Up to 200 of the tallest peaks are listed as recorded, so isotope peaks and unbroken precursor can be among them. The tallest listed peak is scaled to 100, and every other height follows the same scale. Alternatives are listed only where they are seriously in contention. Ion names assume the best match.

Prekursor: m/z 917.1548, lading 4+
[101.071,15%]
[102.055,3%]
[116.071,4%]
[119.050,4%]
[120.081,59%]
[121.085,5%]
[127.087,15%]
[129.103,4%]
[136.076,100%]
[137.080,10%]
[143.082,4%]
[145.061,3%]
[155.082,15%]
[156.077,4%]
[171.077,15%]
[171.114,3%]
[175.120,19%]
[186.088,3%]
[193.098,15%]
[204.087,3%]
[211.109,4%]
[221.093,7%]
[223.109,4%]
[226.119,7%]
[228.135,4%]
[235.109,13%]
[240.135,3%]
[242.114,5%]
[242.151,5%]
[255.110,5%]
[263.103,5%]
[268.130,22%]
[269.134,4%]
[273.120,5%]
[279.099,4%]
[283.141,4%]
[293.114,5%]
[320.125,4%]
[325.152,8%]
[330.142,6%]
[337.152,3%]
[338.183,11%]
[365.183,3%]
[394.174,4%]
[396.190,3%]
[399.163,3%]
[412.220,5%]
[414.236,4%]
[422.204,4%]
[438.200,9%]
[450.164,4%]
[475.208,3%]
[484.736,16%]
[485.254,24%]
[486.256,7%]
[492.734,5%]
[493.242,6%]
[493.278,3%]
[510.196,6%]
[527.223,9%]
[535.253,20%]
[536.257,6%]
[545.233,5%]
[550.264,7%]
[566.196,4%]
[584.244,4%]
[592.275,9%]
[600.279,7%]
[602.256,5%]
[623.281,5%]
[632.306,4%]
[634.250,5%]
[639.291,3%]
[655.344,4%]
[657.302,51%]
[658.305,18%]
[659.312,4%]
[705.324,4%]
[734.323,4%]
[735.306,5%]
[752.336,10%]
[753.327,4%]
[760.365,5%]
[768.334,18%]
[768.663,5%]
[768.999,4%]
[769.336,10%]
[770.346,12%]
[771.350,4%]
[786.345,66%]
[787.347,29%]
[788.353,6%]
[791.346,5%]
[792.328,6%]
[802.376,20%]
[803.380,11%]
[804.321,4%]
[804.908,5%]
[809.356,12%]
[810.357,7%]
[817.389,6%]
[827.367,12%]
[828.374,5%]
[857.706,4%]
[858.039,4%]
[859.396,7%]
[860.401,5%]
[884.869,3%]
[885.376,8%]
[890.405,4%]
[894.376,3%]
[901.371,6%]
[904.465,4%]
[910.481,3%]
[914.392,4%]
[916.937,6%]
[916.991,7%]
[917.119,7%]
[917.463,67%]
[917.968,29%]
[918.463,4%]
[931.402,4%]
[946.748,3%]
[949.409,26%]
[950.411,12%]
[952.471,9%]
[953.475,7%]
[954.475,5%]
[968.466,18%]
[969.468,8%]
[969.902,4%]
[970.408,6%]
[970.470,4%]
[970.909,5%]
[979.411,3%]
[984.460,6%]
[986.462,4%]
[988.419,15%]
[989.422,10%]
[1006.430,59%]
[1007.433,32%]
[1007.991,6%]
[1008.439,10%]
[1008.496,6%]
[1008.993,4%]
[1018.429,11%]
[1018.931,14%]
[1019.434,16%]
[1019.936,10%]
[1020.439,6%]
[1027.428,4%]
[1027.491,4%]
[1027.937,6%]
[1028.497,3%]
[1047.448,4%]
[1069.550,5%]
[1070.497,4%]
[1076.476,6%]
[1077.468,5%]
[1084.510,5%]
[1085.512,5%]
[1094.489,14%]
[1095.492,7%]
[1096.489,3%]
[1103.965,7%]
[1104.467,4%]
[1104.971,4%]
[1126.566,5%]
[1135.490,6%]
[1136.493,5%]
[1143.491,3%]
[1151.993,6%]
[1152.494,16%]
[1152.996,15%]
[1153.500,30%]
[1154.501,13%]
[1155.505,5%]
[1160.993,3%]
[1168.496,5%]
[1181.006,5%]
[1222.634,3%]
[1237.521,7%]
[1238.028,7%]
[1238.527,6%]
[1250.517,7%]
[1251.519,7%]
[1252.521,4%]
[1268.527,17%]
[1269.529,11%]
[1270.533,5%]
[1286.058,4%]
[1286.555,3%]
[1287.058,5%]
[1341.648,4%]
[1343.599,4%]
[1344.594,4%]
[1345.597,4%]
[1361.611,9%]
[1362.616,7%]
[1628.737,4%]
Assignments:
mz,ion
101.071,immonium Q
102.055,immonium E
120.081,immonium F
121.085,immonium F+i
127.087,internal-GP-CO
136.076,immonium Y
137.080,immonium Y+i
143.082,internal-P[Oxidation]G-CO
145.061,b2
155.082,internal-GP
171.077,internal-P[Oxidation]G
175.120,y1
186.088,internal-QG
193.098,internal-GY-CO
211.109,internal-PP[Oxidation]
221.093,internal-GY
226.119,internal-GPA
235.109,internal-DF-CO
242.114,internal-GPS
255.110,b3-H2O
263.103,internal-DF
268.130,internal-GPP[Oxidation]
269.134,internal-GPP[Oxidation]+i
273.120,b3
279.099,internal-YD
283.141,internal-QGP
293.114,internal-YE
320.125,internal-DFG
325.152,internal-GPP[Oxidation]G
330.142,b4
338.183,y2
365.183,internal-PP[Oxidation]GP
396.190,internal-PGPSG
399.163,b5-H2O
422.204,internal-P[Oxidation]GPPG
438.200,internal-P[Oxidation]GPP[Oxidation]G
475.208,y7^2
485.254,y3
486.256,y3+i
493.242,internal-PAGPP[Oxidation]G
527.223,b6-H2O
535.253,internal-PP[Oxidation]GPP[Oxidation]G
536.257,internal-PP[Oxidation]GPP[Oxidation]G+i
545.233,b6
584.244,b7-H2O
600.279,y4
602.256,b7
639.291,y5-H2O
657.302,y5
658.305,y5+i
659.312,y5+2i
752.336,b9-H2O
768.334,y6-H2O
769.336,y6-H2O+i
770.346,b9
771.350,b9+i
786.345,y6
787.347,y6+i
788.353,y6+2i
809.356,b10-H2O
810.357,b10-H2O+i
827.367,b10
828.374,b10+i
884.869,y16-H2O^2
931.402,y7-H2O
949.409,y7
950.411,y7+i
988.419,y8-H2O
989.422,y8-H2O+i
1006.430,y8
1007.433,y8+i
1008.439,y8+2i
1076.476,b13-H2O
1094.489,b13
1095.492,b13+i
1096.489,b13+2i
1135.490,y9-H2O
1136.493,y9-H2O+i
1153.500,y9
1154.501,y9+i
1155.505,y9+2i
1250.517,y10-H2O
1251.519,y10-H2O+i
1252.521,y10-H2O+2i
1268.527,y10
1269.529,y10+i
1270.533,y10+2i
1343.599,b16-H2O
1344.594,b16-NH3
1345.597,b16-NH3+i
1361.611,b16
1362.616,b16+i
1628.737,b19
Hits:
#1 GSQGSQGPAGPP[Oxidation]GPP[Oxidation]GPP[Oxidation]GPPGPSGGGYDFGYEGDFYR (15%)
#2 GSQGSQGPAGPP[Oxidation]GPP[Oxidation]GPPGPP[Oxidation]GPSGGGYDFGYEGDFYR (15%)
Precursor neutral mass: 3664.590 Da

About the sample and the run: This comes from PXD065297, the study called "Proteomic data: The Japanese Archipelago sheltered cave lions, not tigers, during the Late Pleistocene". Sample conditions: organism: Panthera tigris; material: bone; setting: modern museum specimen; extract: ammonium bicarbonate extraction, trypsin digestion. The sample was digested using trypsin. Acquisition details: instrument Orbitrap Exploris 480, fragmentation HCD.